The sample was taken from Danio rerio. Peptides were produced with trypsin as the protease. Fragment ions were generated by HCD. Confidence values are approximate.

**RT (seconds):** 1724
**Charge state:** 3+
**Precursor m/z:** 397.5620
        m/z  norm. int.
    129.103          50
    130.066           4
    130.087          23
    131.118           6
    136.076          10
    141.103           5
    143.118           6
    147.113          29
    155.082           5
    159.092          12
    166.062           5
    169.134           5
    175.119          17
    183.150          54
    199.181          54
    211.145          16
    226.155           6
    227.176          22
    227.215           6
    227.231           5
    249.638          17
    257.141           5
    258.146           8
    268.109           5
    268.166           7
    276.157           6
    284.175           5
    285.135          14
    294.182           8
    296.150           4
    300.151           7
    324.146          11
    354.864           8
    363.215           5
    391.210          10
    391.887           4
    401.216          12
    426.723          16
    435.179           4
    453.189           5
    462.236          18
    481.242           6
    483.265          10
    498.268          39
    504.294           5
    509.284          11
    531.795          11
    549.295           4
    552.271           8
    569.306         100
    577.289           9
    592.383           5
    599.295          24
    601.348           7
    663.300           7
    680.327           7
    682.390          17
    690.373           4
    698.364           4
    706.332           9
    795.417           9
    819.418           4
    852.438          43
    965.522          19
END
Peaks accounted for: y1 = 147.113, y2 = 276.157, y3 = 462.236, y4 = 599.295, y4++ = 300.151, y5 = 698.364, y6 = 795.417, y7 = 852.438, y7++ = 426.723, y8 = 965.522, y8++ = 483.265, y9++ = 531.795, y9+++ = 354.864, b2 = 226.155, b6 = 592.383, y1-H2O = 129.103, y1-NH3 = 130.087, y2-H2O = 258.146, prec-NH3+++ = 391.887, PLG internal = 268.166, GPVH internal = 391.210, HWE-H2O internal = 435.179, HWE internal = 453.189, PLGPVH internal = 601.348, imm(W) = 159.092
Peptide call: KPLGPVHWEK
Confidence: 99%
Mods: none | Precursor error: +2.8 ppm | Intensity explained: 39% | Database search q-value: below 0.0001 | Source protein: Family with sequence similarity 98 member A (fam98a, X1WEE6) | Residues: 190-199 | Species: Danio rerio | Precursor neutral mass: 1189.664 Da
Probable co-eluting peptide: IIAPPER, charge 2, m/z 398.24; its peaks: y1 = 175.119, b2 = 227.176, y3 = 401.216, y4 = 498.268, y5 = 569.306, y6 = 682.390